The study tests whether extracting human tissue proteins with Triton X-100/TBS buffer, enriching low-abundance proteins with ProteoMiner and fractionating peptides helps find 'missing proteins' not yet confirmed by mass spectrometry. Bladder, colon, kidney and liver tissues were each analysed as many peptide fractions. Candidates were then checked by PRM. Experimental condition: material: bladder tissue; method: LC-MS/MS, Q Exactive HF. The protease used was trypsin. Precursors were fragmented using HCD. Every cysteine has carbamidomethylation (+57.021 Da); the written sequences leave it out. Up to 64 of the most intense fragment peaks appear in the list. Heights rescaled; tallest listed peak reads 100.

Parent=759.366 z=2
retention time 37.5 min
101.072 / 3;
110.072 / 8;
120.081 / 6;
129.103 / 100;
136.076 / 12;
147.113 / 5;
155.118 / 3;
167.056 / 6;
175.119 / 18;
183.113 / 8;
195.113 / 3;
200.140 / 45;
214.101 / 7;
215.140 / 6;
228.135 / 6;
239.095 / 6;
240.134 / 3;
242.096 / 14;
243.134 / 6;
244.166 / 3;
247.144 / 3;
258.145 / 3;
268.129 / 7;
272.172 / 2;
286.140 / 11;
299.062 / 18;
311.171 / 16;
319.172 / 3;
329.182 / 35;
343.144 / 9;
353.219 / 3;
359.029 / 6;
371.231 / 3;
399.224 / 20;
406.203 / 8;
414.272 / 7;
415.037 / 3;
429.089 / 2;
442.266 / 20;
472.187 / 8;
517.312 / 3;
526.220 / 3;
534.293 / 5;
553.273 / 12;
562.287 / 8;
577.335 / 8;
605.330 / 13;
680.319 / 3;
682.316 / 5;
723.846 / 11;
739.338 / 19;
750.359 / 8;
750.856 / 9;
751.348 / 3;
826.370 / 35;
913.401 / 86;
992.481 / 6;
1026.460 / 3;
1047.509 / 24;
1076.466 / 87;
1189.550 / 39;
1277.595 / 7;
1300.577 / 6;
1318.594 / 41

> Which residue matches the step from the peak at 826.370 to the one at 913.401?
The peaks are 87.031 apart, matching serine (S) with residue mass 87.032.

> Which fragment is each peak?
[(175.119, "y1"), (319.172, "y3"), (406.203, "y4"), (553.273, "y5"), (682.316, "y6"), (739.338, "y7"), (826.370, "y8"), (913.401, "y9"), (1076.466, "y10"), (1189.550, "y11"), (1318.594, "y12"), (723.846, "y13(2+)"), (200.140, "b2"), (329.182, "b3"), (442.266, "b4"), (605.330, "b5"), (1300.577, "y12-18"), (183.113, "b2-17"), (311.171, "b3-18"), (414.272, "a4"), (577.335, "a5"), (750.359, "parent-18(2+)"), (750.856, "parent-17(2+)"), (215.140, "internal-EL-28"), (240.134, "internal-KE-18"), (243.134, "internal-EL"), (258.145, "internal-KE"), (353.219, "internal-KEL-18"), (371.231, "internal-KEL"), (534.293, "internal-KELY"), (120.081, "imm F"), (136.076, "imm Y")]

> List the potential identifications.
{"AKELYSSGEFSSGR": "99%"}

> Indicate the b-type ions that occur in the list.
b2, b3, b4 and b5.

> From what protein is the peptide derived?
Integrator complex subunit 4 (INTS4, Q96HW7), residues 339 to 352.